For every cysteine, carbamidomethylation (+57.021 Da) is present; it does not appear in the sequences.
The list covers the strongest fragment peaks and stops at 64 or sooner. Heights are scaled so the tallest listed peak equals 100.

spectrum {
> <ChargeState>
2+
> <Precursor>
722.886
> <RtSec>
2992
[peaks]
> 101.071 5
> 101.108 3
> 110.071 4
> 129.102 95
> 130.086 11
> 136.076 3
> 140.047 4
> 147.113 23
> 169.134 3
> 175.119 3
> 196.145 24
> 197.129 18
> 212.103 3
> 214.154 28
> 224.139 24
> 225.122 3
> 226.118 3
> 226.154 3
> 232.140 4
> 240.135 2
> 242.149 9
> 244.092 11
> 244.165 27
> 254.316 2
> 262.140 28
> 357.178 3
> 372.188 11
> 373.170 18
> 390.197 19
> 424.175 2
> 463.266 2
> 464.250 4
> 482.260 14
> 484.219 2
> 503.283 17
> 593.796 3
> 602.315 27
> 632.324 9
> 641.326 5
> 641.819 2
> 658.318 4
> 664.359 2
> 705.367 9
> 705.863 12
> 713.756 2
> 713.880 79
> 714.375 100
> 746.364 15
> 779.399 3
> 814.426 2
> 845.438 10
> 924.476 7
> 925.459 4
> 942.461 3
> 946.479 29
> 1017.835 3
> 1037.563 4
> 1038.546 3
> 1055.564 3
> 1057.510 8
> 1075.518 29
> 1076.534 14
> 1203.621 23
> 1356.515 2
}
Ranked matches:
1) QLKETVNEIQDK | confident, 99%
Formula: C61H105N17O23; Calculated monoisotopic mass: 1443.7569 Da; Matched intensity: 80%; Measured neutral mass: 1443.757 Da
Assigned peaks:
a(1) 101.071
Imm-K 101.108
y(1)-H2O 129.102
y(1)-NH3 130.086
y(1) 147.113
a(2) 214.154
b(2)-H2O 224.139
b(2)-NH3 225.122
b(2) 242.149
internal NE 244.092
y(2) 262.140
internal NEI 357.178
y(3)-H2O 372.188
y(3)-NH3 373.170
y(3) 390.197
b(4)-NH3 482.260
y(4) 503.283
y(10)-NH3^2 593.796
y(10)^2 602.315
y(5) 632.324
b(11)-NH3^2 641.326
precursor-H2O^2 713.880
precursor-NH3^2 714.375
y(6) 746.364
y(7) 845.438
b(8)-H2O 924.476
b(8)-NH3 925.459
y(8) 946.479
b(9)-H2O 1037.563
b(9)-NH3 1038.546
b(9) 1055.564
y(9)-H2O 1057.510
y(9) 1075.518
y(10) 1203.621

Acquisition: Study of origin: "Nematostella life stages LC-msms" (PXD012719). Taxonomy: Nematostella vectensis. Protein cleavage by trypsin. How were the spectra acquired? On Q Exactive, using HCD.